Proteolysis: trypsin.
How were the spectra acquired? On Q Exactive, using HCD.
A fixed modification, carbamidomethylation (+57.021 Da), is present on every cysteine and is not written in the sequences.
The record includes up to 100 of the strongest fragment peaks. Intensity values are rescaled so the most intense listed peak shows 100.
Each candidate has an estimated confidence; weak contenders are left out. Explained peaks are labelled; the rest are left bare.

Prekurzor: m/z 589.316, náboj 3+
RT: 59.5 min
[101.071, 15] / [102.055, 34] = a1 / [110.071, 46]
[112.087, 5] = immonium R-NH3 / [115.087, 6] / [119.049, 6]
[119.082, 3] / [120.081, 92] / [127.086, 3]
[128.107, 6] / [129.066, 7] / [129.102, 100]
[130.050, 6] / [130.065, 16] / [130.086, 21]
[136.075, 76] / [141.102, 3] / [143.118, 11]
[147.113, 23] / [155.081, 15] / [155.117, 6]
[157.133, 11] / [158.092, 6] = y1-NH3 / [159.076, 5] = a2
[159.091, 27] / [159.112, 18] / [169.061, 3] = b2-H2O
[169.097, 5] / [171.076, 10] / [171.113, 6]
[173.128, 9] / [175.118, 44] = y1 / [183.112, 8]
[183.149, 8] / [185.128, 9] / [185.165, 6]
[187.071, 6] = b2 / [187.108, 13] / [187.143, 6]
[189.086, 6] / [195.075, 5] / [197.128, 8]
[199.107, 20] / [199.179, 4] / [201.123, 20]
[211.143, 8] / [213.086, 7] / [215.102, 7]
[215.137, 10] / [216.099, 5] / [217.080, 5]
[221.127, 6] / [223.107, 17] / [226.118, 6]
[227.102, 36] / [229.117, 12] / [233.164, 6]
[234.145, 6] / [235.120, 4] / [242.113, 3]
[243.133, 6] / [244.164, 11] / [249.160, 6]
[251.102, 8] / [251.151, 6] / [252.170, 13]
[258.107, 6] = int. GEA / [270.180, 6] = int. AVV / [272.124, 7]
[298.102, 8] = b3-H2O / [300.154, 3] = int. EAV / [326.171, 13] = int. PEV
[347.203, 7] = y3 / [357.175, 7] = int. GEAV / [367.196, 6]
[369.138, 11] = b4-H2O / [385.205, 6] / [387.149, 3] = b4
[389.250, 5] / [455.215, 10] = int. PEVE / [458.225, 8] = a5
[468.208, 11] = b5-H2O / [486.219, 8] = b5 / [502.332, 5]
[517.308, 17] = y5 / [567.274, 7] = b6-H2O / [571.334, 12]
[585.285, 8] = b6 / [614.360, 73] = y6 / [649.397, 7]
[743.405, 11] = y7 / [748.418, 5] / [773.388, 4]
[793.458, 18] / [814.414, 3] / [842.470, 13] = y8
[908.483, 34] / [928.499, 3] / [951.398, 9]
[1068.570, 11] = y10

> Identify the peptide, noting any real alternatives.
EGEAVVLPEVEPGLTAR
Confidence: almost certain, 99%

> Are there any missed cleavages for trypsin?
There are none.

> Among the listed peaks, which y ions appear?
y1, y3, y5, y6, y7, y8 and y10.

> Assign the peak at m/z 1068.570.
The m/z 1068.570 peak is y10, meaning the last 10 residues (PEVEPGLTAR), charge 1+.